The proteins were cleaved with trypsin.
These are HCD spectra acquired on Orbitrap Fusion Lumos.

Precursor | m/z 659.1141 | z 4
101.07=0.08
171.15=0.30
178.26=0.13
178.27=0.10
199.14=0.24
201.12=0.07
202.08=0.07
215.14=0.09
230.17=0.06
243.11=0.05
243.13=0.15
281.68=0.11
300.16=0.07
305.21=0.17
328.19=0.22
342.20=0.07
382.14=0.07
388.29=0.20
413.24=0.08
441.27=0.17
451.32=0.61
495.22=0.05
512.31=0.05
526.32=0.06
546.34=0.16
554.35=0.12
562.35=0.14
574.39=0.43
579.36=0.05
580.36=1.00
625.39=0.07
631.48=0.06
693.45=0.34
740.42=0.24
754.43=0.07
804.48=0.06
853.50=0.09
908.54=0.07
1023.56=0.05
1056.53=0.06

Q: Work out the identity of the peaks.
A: 451.32 [y1 +K[TMTpro]]; 580.36 [y2 +E]; 693.45 [y3 +I]; 908.54 [y5 +SQ]; 1023.56 [y6 +D]; 199.14 [b2 +VV]; 328.19 [b3 +E]; 441.27 [b4 +L]; 554.35 [b5 +L]; 625.39 [b6 +A]; 740.42 [b7 +D]; 853.50 [b8 +I]; 562.35 [y2-H2O]; 281.68 [y2-H2O++]; 804.48 [y4-NH3]; 171.15 [a2]; 201.12 [int SL]; 202.08 [int NS]; 215.14 [int EL-CO]; 243.11 [int QN]; 243.13 [int EL]; 300.16 [int LAD]; 342.20 [int VEL]; 413.24 [int LLAD]; 101.07 [imm(Q)]; 305.21 [cleaved tag]

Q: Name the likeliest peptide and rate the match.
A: VVELLADIVQNSSLEDSQIEK[TMTpro]
Reliability: 0.99
Could also be: none close

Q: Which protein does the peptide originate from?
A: Cytochrome b-c1 complex subunit 1, mitochondrial (Uqcrc1, Q9CZ13), residues 143 to 163.

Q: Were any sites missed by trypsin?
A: Count: 0.